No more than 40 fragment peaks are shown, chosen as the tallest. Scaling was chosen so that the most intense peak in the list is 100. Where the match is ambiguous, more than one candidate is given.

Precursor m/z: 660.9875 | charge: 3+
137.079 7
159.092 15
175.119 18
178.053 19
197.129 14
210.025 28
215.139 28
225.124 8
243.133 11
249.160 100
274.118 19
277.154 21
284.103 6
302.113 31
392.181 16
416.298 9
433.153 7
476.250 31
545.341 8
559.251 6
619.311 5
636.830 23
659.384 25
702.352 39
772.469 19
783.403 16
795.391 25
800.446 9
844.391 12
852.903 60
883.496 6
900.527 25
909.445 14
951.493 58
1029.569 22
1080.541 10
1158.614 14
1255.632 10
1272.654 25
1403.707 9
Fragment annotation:
y1 175.12
y3 416.30
y4 545.34
y5 659.38
y6 772.47
y7 900.53
y8 1029.57
y9 1158.61
y10 1272.65
y10 2+ 636.83
y11 1403.71
y11 2+ 702.35
y12 2+ 795.39
y13 2+ 852.90
y14 2+ 909.45
b2 277.15
b3 392.18
y7-NH3 883.50
y10-NH3 1255.63
y13-NH3 2+ 844.39
a2 249.16
int. EL-CO 215.14
int. EL-H2O 225.12
int. EL 243.13
int. DW-CO 274.12
int. DW 302.11
int. DWM 433.15
immonium W 159.09
Plausible peptides: {"YLDWMNEEQLNELKR": 0.99}
Modifications: none
Calculated mass: 1979.9411 Da
Precursor error: -0.2 ppm
Cleavages seen: 13 of 14
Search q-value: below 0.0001
Protein match: Nematode polyprotein allergen related, post-translationnally cleaved, the diverse 14.5 kDa cleavage products bind lipids and retinol (164.6 kD) (Npa-1) (npa-1, G5EF32)
Location: 1304-1318
Taxon: Caenorhabditis elegans
Precursor neutral mass: 1979.941 Da

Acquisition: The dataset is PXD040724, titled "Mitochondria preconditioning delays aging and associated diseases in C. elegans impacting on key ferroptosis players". Sample from Caenorhabditis elegans. Protease used: trypsin. The experiment used Q Exactive as its mass spectrometer.